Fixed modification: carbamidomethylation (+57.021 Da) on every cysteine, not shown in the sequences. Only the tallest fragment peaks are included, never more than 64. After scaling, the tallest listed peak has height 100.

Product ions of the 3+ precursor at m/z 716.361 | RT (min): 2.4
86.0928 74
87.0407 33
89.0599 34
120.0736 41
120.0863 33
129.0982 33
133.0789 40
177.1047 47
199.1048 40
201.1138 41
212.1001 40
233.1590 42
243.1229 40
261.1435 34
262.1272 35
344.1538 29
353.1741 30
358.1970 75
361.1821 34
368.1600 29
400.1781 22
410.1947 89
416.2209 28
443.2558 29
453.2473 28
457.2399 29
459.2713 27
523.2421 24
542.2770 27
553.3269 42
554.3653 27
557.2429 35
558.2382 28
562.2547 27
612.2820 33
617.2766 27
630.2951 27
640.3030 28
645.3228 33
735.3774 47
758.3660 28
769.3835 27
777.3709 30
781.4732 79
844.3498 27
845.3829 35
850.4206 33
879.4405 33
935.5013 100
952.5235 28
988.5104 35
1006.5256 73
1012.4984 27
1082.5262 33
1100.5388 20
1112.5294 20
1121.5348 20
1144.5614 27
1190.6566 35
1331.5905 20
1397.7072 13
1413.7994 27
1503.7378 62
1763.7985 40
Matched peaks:
935.5013,y8
1006.5256,y9
735.3774,y6
988.5104,y9-H2O
557.2429,b5
1190.6566,y11
416.2209,y7-NH3 2+
844.3498,b8
Candidate: [Gln->pyro-Glu]-QIQGM[Oxidation]SAELAIASLEFTPNK (confidence 90%)
Molecular formula: C94H151N23O32S | Theoretical neutral mass: 2146.0616 Da | Share of listed intensity explained: 16% | Bonds covered: 6 of 19 | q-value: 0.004 | From protein: Large ribosomal subunit protein uL22 (rplV, A0A0B2E3S9) | Location: 22-41 | Organism: Helicobacter pylori | Observed mass: 2146.061 Da

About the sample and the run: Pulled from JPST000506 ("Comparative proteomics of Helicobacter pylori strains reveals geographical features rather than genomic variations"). Sample details: organism: Helicobacter pylori. Enzyme used for proteolysis: trypsin.